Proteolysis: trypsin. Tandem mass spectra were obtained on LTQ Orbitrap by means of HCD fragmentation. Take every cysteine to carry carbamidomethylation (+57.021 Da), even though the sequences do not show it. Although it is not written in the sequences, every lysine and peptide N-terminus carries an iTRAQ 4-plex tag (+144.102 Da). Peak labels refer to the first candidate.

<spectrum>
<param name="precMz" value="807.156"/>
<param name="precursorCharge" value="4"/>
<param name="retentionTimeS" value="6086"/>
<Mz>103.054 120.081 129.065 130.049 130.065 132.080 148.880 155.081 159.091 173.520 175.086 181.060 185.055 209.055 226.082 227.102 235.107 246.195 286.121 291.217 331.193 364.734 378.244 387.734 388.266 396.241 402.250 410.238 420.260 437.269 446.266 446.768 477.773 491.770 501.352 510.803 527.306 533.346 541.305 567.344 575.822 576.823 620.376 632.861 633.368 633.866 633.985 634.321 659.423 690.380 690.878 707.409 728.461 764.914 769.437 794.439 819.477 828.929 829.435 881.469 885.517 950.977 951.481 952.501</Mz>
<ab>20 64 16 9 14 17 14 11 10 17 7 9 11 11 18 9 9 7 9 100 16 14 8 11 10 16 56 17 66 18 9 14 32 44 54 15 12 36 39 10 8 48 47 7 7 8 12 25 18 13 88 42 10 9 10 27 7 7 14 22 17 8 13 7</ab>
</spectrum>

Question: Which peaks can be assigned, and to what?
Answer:
- 291.217: y1 +K
- 420.260: y2 +E
- 533.346: y3 +L
- 620.376: y4 +S
- 707.409: y5 +S
- 794.439: y6 +S
- 881.469: y7 +S
- 819.477: b4
- 410.238: b4^2
- 491.770: b5^2 +Y
- 541.305: b6^2 +V
- 576.823: b7^2 +A
- 633.368: b8^2 +L
- 690.878: b9^2 +D
- 828.929: b11^2 +FE
- 402.250: y2-H2O
- 690.380: y5-NH3
- 120.081: immonium F
- 633.866: b8^2 13C
- 829.435: b11^2 13C

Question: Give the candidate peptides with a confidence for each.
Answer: EKLCYVALDFENEMATAASSSSLEK 0.99

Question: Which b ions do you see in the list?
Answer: b4, b5, b6, b7, b8, b9 and b11.

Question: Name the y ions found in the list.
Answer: y1, y2, y3, y4, y5, y6 and y7.